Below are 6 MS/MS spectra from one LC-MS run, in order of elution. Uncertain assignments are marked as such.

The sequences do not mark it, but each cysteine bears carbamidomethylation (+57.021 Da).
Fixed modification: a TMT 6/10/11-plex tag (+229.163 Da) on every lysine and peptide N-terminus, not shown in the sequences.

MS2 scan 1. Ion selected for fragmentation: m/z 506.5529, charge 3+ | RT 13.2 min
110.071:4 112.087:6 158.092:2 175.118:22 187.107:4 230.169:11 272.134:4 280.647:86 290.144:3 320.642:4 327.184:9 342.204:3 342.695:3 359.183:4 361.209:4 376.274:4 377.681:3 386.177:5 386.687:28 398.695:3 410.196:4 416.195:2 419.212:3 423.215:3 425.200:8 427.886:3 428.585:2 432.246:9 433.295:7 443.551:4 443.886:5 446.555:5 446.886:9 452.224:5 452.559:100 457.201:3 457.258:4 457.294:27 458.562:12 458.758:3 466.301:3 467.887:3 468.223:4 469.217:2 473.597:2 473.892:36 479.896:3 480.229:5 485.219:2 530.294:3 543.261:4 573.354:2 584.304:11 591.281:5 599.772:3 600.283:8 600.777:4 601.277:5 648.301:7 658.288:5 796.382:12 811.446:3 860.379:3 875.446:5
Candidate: MAM(ox)S(ph)PDGGRDR, probability 99%
PTMs: oxidation on M3 and phosphorylation on S4
Elemental formula: C53[13C]4H98N18[15N]O23PS2
Calculated mass: 1516.6367 Da
Organism: Danio rerio
Neutral mass: 1516.637 Da
Fragment ions: y1 (175.12), y2 (290.14), y5 2+ (280.65), y7 2+ (386.69), b1 (361.21), b2 (432.25), y1-NH3 (158.09), y2-H2O (272.13), y5-NH3 (543.26), y6-NH3 (658.29), y7-H2O 2+ (377.68), b4-H3PO4 (648.30), b6-H3PO4 (860.38), prec-H3PO4 3+ (473.89), prec-CH4SO 3+ (485.22), DGGR internal (386.18), imm(R-NH3) (112.09), whole tag (230.17)

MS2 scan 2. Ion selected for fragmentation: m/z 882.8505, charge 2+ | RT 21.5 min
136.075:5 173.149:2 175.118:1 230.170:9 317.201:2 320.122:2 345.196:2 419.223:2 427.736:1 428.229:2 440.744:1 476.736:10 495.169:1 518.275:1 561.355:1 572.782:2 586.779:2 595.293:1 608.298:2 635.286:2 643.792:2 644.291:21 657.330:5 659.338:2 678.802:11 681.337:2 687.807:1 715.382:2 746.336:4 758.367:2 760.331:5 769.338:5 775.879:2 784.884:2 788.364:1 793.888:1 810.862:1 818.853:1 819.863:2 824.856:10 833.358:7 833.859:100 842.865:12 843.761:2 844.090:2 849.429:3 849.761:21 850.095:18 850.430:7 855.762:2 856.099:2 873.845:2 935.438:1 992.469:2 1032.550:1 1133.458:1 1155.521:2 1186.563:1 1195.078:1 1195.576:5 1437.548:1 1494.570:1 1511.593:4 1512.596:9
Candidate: SGGSYRDGYDS(ph)YE, probability 98%
PTMs: phosphorylation on S11
Elemental formula: C69[13C]4H103N17[15N]O31P
Calculated mass: 1763.6879 Da
Organism: Danio rerio
Neutral mass: 1763.686 Da
Fragment ions: b1 (317.20), b4 (518.28), b5 (681.34), b6 2+ (419.22), b7 2+ (476.74), b9 2+ (586.78), b10 2+ (644.29), y4-H3PO4 (495.17), b7-NH3 (935.44), b8-NH3 (992.47), b9-NH3 (1155.52), b10-H2O 2+ (635.29), b11-NH3 (1437.55), b11-H3PO4 2+ (678.80), b12-H3PO4 2+ (760.33), prec-H3PO4 2+ (833.86), prec-H2O 2+ (873.85), imm(Y) (136.08), whole tag (230.17)

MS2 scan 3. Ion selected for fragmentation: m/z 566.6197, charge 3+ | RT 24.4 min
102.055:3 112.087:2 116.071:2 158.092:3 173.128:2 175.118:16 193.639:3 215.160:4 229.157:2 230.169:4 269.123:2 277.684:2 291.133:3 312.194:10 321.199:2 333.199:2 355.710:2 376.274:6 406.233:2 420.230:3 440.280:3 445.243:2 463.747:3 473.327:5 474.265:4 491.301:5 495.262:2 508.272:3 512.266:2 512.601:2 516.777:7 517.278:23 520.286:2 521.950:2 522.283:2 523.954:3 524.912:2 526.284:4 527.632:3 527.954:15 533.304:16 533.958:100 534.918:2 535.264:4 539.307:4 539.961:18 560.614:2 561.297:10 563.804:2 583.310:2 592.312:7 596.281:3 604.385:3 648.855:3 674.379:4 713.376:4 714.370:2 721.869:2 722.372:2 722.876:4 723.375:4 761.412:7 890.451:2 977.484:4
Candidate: RAPS(ph)SESLSGLER, probability 95%
PTMs: phosphorylation on S4
Elemental formula: C64[13C]4H118N20[15N]O27P
Calculated mass: 1696.8348 Da
Organism: Danio rerio
Neutral mass: 1696.837 Da
Fragment ions: y1 (175.12), y4 (474.27), y5 (561.30), y6 (674.38), y7 (761.41), y8 (890.45), y9 (977.48), b1 2+ (193.64), b2 2+ (229.16), b3 2+ (277.68), y1-NH3 (158.09), b2-NH3 (440.28), b4-H3PO4 2+ (312.19), b5-H3PO4 2+ (355.71), b6-H3PO4 2+ (420.23), b7-H3PO4 2+ (463.75), b8-H3PO4 2+ (520.29), b9-H3PO4 2+ (563.80), b10-H3PO4 2+ (592.31), b11-H3PO4 2+ (648.86), b12-H3PO4 2+ (713.38), prec-H3PO4 3+ (533.96), prec-H2O 3+ (560.61), imm(E) (102.06), imm(R-NH3) (112.09), whole tag (230.17)

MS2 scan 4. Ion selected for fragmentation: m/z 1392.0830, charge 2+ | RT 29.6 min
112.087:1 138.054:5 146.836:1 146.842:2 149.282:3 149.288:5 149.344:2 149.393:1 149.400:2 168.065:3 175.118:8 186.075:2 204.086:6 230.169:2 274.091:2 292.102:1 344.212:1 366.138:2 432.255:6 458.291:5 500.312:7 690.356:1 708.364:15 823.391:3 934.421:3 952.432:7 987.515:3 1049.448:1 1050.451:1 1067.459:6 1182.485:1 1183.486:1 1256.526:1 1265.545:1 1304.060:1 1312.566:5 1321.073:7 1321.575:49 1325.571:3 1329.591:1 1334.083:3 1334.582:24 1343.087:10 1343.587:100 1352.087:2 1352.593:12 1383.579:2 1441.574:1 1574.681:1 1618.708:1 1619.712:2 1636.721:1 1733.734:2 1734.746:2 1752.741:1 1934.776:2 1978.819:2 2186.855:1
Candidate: NRPGYTS(ph)EEEEDDEDFESAVR, probability 75% / NRPGYT(ph)SEEEEDDEDFESAVR, probability 25%
Positional isomers that this scan does not fully resolve.
Organism: Danio rerio
Neutral mass: 2782.151 Da
Fragment ions under the best match: y1 (175.12), y4 (432.26), y6 (708.36), y7 (823.39), y8 (952.43), y9 (1067.46), y10 (1182.49), b1 (344.21), b2 (500.31), b9 (1343.59), y6-H2O (690.36), y8-H2O (934.42), y9-H2O (1049.45), b7-H3PO4 (987.52), b9-H2O (1325.57), b12-H3PO4 (1618.71), b13-H3PO4 (1733.73), prec-H3PO4 2+ (1343.09), imm(R-NH3) (112.09), whole tag (230.17), y9-H2O isotope (1050.45), y10 isotope (1183.49), b12-H3PO4 isotope (1619.71), b13-H3PO4 isotope (1734.75)

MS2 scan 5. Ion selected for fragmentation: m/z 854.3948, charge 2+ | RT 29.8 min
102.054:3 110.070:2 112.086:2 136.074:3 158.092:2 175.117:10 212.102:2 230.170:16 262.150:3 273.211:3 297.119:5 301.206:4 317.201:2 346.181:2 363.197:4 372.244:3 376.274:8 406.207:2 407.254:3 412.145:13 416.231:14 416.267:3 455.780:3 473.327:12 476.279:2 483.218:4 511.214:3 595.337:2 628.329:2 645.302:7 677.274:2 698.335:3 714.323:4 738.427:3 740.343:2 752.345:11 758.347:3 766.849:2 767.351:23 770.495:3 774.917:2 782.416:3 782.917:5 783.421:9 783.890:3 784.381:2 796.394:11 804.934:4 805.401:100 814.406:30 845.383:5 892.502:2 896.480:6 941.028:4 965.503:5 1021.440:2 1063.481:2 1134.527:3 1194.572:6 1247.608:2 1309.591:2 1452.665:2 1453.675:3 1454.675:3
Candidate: ADGGDS(ph)GSYLITSR, probability 95%
PTMs: phosphorylation on S6
Elemental formula: C65[13C]4H112N18[15N]O29P
Calculated mass: 1706.7715 Da
Organism: Danio rerio
Neutral mass: 1706.775 Da
Fragment ions: y1 (175.12), y2 (262.15), y3 (363.20), y4 (476.28), y8 (896.48), y9 (1063.48), b1 (301.21), b2 (416.23), b5 (645.30), y1-NH3 (158.09), y9-H3PO4 (965.50), y12-H3PO4 (1194.57), y13-H3PO4 (1309.59), b6-H3PO4 (714.32), b9-H3PO4 (1021.44), b10-H3PO4 (1134.53), b11-H3PO4 (1247.61), a1 (273.21), prec-H3PO4 2+ (805.40), prec-H2O 2+ (845.38), imm(R-NH3) (112.09), imm(Y) (136.07), whole tag (230.17)

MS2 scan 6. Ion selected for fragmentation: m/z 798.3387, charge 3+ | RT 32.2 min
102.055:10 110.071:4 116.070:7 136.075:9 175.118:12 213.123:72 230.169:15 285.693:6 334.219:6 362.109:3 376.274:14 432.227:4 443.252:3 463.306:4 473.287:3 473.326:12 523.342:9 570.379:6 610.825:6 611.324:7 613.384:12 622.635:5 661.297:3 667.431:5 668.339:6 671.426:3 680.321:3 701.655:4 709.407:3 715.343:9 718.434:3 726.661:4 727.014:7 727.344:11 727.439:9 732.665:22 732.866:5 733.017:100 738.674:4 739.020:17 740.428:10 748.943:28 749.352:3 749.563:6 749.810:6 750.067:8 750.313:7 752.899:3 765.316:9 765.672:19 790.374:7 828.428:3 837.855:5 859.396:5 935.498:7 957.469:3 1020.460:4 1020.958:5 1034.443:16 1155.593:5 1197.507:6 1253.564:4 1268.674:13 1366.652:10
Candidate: SY(ph)SS(ph)DEDREPEADFK, probability 30% / SY(ph)S(ph)SDEDREPEADFK, probability 20% / SYS(ph)S(ph)DEDREPEADFK, probability 15% / S(ph)YSS(ph)DEDREPEADFK, probability 15%
Positional isomers that this scan does not fully resolve.
Neutral mass: 2391.994 Da
Fragment ions under the best match: y1 (376.27), y2 (523.34), y4 (709.41), y6 (935.50), y8 2+ (610.83), y9 2+ (668.34), y10 2+ (732.87), y11 2+ (790.37), prec-H3PO4 3+ (765.67), imm(E) (102.06), imm(Y) (136.08), whole tag (230.17), y8 2+ isotope (611.32)

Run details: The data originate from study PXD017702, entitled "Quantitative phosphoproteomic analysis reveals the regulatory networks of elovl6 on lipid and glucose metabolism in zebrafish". Biological source: Danio rerio. Liver lysis in 8 M urea, trypsin digestion, TMT labelling and pooling, high-pH reverse-phase fractionation into 6 fractions, IMAC phosphopeptide enrichment; nanoLC (EASY-nLC 1000) Q Exactive Plus DDA, HCD. Recorded for this sample: material: liver; extract: IMAC phosphopeptide enrichment; tmt mix: wild type and elovl6 knockout livers. The peptides come from proteins digested with trypsin. Instrument = Q Exactive Plus; fragmentation = HCD.